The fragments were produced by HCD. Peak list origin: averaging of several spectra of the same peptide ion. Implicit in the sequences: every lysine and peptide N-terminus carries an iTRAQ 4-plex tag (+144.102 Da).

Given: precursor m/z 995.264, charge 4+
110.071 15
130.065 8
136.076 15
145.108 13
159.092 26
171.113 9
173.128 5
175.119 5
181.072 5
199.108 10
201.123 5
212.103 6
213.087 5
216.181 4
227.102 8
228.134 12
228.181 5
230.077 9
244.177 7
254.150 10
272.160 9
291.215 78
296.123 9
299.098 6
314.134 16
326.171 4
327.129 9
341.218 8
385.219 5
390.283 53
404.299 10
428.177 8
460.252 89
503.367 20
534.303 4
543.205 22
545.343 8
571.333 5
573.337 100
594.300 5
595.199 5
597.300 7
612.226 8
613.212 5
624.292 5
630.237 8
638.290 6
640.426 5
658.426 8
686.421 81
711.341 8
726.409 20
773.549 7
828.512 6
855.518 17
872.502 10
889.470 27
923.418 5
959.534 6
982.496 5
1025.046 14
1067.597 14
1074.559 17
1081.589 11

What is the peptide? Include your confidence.
VTDLLWSDPTDNDSILGTIPNDIRDPDGTGHIVK (secure, 99%)

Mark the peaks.
H immonium: 110.071
whole tag: 145.108
W immonium: 159.092
int. LG: 171.113
int. SI-28: 173.128
int. PT: 199.108
int. SI: 201.123
int. PN: 212.103
int. DP: 213.087
a1: 216.181
int. DN: 230.077
b1: 244.177
int. LGT-18: 254.150
int. LGT: 272.160
y1: 291.215
int. DPT-18: 296.123
int. DPT: 314.134
int. PND: 327.129
int. DIR: 385.219
y2: 390.283
int. PTDN: 428.177
b3: 460.252
y3: 503.367
y9^2: 534.303
int. PTDND: 543.205
a4: 545.343
b4: 573.337
int. PTDNDS: 630.237
y4: 640.426
a5: 658.426
b5: 686.421
int. PNDIRD: 711.341
y12^2: 726.409
y7: 855.518
b6: 872.502
y15^2: 889.470
b7: 959.534
y18^2: 1025.046
y9: 1067.597
b8: 1074.559
y19^2: 1081.589

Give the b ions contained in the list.
b1, b3, b4, b5, b6, b7 and b8.

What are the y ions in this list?
y1, y2, y3, y4, y7, y9, y12, y15, y18 and y19.

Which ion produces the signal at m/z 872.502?
At m/z 872.502: b6, corresponding to the first 6 residues (VTDLLW), charge 1+.